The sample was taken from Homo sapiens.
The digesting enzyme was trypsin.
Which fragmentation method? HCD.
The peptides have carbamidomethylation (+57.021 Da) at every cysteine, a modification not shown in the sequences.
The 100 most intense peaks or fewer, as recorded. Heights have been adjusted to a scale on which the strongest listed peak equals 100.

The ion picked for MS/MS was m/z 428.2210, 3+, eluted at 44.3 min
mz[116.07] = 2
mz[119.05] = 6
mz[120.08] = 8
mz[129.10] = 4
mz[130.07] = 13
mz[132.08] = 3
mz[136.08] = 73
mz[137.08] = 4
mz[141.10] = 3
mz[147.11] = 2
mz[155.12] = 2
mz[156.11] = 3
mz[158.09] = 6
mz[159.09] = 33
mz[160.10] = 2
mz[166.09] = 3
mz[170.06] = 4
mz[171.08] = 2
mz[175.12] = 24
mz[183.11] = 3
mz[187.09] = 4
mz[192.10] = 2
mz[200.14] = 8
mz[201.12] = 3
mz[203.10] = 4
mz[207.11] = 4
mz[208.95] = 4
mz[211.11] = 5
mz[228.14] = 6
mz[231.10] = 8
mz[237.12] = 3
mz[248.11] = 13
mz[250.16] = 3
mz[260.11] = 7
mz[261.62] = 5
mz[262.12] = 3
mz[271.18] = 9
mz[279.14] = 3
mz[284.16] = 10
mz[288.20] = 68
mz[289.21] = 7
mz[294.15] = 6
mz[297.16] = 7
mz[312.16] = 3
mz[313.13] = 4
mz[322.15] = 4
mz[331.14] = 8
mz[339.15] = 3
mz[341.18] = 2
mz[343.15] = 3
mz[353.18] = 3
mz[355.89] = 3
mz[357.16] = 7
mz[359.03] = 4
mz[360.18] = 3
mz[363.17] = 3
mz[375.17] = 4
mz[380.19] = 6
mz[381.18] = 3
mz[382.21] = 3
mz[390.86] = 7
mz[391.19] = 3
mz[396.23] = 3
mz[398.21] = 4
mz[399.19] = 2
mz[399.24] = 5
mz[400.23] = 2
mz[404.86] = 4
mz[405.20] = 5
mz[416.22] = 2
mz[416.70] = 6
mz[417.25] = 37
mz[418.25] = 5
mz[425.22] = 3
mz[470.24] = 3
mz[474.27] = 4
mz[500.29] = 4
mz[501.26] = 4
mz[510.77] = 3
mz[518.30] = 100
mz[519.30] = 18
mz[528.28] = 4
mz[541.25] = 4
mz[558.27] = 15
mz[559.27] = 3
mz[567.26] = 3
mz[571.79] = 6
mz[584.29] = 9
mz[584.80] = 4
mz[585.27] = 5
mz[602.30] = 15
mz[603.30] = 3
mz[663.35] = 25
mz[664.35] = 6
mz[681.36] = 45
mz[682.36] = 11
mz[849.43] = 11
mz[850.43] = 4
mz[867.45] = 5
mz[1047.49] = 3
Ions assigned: 175.12 = y1 +R, 288.20 = y2 +L, 417.25 = y3 +E, 518.30 = y4 +T, 681.36 = y5 +Y, 341.18 = y5++, 867.45 = y6 +W, 584.80 = y9++ +LST, 228.14 = b2 +NL, 416.22 = b4 +ST, 602.30 = b5 +W, 158.09 = y1-NH3, 271.18 = y2-NH3, 399.24 = y3-H2O, 500.29 = y4-H2O, 501.26 = y4-NH3, 663.35 = y5-H2O, 849.43 = y6-H2O, 425.22 = y6-H2O++, 211.11 = b2-NH3, 297.16 = b3-H2O, 398.21 = b4-H2O, 399.19 = b4-NH3, 585.27 = b5-NH3, 200.14 = a2, 183.11 = int. LS-H2O, 201.12 = int. LS, 203.10 = int. TE-CO, 231.10 = int. TE, 357.16 = int. STW-H2O, 375.17 = int. STW, 136.08 = Imm-Y, 159.09 = Imm-W, 137.08 = Imm-Y M+1, 160.10 = Imm-W M+1, 289.21 = y2 M+1, 418.25 = y3 M+1, 519.30 = y4 M+1, 603.30 = b5 M+1, 664.35 = y5-H2O M+1, 682.36 = y5 M+1, 850.43 = y6-H2O M+1
Rank 1: NLSTWYTELR, 0.99
Modified residues: none
Chemical formula: C58H87N15O18
Mass error: +4.5 ppm
Neutral mass: 1281.641 Da